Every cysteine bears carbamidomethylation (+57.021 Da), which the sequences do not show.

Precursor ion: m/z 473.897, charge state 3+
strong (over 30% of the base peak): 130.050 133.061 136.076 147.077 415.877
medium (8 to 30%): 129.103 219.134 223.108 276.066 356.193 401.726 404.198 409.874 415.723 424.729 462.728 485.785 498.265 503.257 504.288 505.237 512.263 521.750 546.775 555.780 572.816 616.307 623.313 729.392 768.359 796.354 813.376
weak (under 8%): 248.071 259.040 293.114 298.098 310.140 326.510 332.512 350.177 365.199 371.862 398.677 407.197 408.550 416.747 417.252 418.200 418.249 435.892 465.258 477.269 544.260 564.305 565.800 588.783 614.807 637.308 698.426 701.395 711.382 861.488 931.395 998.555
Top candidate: DCHGRGLKVSYQ (0.99)
Elemental formula: C59H94N20O19S; Monoisotopic mass: 1418.6725 Da; Explained intensity: 49%; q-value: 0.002; Source protein: DnaJ homolog subfamily A member 2-like (LOC113501015, A0A7E5WAV9); Position in protein: 155-166; Species: Trichoplusia ni; Observed mass: 1418.669 Da
Interpreted peaks:
130.05 y1-NH3
136.08 imm Y
147.08 y1
248.07 a2
276.07 b2
293.11 y2-NH3
298.10 internal CH
310.14 y2
398.68 b7^2
462.73 b8^2
503.26 b9-H2O^2
504.29 y9^2
512.26 b9^2
546.78 b10-H2O^2
555.78 b10^2
564.31 y10-NH3^2
572.82 y10^2
637.31 b11^2
768.36 a7
796.35 b7

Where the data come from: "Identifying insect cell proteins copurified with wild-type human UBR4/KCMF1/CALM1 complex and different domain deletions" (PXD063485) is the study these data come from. Biological source: Trichoplusia ni. Recorded for this sample: strain: High Five cells; material: purified recombinant human UBR4/KCMF1/CALM1 complex with copurified insect proteins; extract: HisTrap affinity and size-exclusion purification. Proteins were digested with Asp-N. Fragmentation by HCD; spectra measured on Orbitrap Exploris 480.